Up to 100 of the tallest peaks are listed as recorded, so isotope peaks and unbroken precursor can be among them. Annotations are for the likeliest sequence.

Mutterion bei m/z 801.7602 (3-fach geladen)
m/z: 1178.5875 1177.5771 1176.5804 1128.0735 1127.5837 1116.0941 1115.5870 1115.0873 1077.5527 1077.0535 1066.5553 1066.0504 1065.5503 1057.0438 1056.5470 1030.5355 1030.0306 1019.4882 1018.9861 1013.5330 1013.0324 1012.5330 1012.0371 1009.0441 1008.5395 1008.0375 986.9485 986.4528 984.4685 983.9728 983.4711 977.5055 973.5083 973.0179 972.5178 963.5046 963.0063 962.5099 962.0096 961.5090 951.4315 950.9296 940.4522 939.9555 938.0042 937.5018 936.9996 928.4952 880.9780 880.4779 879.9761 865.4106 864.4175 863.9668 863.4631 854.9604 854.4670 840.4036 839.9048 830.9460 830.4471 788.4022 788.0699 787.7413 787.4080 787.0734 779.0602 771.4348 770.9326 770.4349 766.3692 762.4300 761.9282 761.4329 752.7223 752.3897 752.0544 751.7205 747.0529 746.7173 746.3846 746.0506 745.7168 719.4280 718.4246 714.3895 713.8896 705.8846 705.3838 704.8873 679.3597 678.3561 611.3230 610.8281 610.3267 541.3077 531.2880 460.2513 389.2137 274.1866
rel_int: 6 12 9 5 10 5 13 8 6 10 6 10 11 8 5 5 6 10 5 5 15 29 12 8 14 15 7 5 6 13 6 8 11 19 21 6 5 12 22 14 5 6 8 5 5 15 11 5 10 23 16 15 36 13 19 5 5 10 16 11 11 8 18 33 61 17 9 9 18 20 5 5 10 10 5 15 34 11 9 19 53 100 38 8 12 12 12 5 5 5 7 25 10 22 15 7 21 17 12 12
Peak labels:
274.19 y(2) +VR
389.21 y(3) +D
460.25 y(4) +A
531.29 y(5) +A
678.36 y(6) +F
864.42 y(8) +GQ(deam)
977.51 y(9) +L
1056.55 b(10)
713.89 b(13)²⁺ +KEL
770.43 b(14)²⁺ +L
863.46 b(16)²⁺ +GQ(deam)
937.00 b(17)²⁺ +F
972.52 b(18)²⁺ +A
1008.04 b(19)²⁺ +A
1065.55 b(20)²⁺ +D
1115.09 b(21)²⁺ +V
704.89 b(13)-H2O²⁺
761.43 b(14)-H2O²⁺
854.47 b(16)-H2O²⁺
928.50 b(17)-NH3²⁺
1057.04 b(20)-NH3²⁺
679.36 y(6) isotope
705.38 b(13)-H2O²⁺ isotope
705.88 b(13)-H2O²⁺ 2nd isotope
714.39 b(13)²⁺ isotope
761.93 b(14)-H2O²⁺ isotope
762.43 b(14)-H2O²⁺ 2nd isotope
770.93 b(14)²⁺ isotope
771.43 b(14)²⁺ 2nd isotope
863.97 b(16)²⁺ isotope
937.50 b(17)²⁺ isotope
938.00 b(17)²⁺ 2nd isotope
973.02 b(18)²⁺ isotope
1008.54 b(19)²⁺ isotope
1009.04 b(19)²⁺ 2nd isotope
1066.05 b(20)²⁺ isotope
1066.56 b(20)²⁺ 2nd isotope
1115.59 b(21)²⁺ isotope
1116.09 b(21)²⁺ 2nd isotope
Candidate peptides:
#1 QTIITLSSPDKELLGQ(deam)FAADVR, probability 0.98
Theoretical neutral mass: 2402.2693 Da
Error: -4.4 ppm
Cleavages seen: 9 of 21
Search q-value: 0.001
Residues whose order the peaks leave open: Q1-D10, K11-L13, G15-Q16

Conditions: Digestion enzyme: trypsin. Fragmentation by CID; spectra measured on LTQ Orbitrap Velos.